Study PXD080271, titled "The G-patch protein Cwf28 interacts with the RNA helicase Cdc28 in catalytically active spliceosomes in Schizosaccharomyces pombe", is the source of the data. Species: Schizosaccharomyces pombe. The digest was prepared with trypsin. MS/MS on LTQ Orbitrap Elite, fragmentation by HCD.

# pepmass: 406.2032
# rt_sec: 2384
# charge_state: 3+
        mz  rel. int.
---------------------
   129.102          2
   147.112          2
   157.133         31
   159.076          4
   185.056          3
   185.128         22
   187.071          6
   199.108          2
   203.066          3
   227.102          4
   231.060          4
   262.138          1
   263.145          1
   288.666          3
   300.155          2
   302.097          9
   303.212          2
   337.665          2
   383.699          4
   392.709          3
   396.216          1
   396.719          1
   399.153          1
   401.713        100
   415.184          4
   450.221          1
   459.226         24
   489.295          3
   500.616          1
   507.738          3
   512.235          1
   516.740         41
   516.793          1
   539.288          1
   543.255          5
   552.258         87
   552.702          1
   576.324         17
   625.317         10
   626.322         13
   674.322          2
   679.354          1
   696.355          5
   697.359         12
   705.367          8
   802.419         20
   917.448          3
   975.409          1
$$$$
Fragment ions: 129.102: y_1-H2O, 147.112: y_1, 157.133: a_2, 159.076: internal AD-CO, 185.128: b_2, 187.071: internal AD, 199.108: internal PE-CO, 203.066: internal DD-CO, 227.102: internal PE, 231.060: internal DD, 288.666: y_4++, 300.155: b_3, 302.097: internal ADD, 303.212: y_2, 392.709: y_6-H2O++, 399.153: internal ADDP, 401.713: y_6++, 415.184: b_4, 450.221: y_7-H2O++, 459.226: y_7++, 489.295: y_3, 507.738: y_8-H2O++, 512.235: b_5, 516.740: y_8++, 543.255: y_9-H2O++, 552.258: y_9++, 576.324: y_4, 705.367: y_5, 802.419: y_6, 917.448: y_7
Assignment: LADDPESWRK
Confidence: 0.99
Alternatives: nothing close
Mods: none | Calculated mass: 1215.5884 Da | Precursor error: -0.5 ppm | Share of listed intensity explained: 87% | Backbone bonds with an ion: 9 of 9 | From protein: Pre-mRNA-splicing factor ATP-dependent RNA helicase-like protein cdc28 (cdc28, Q10752) | Residues: 221-230 | Organism: Schizosaccharomyces pombe | Order not shown by the fragments: none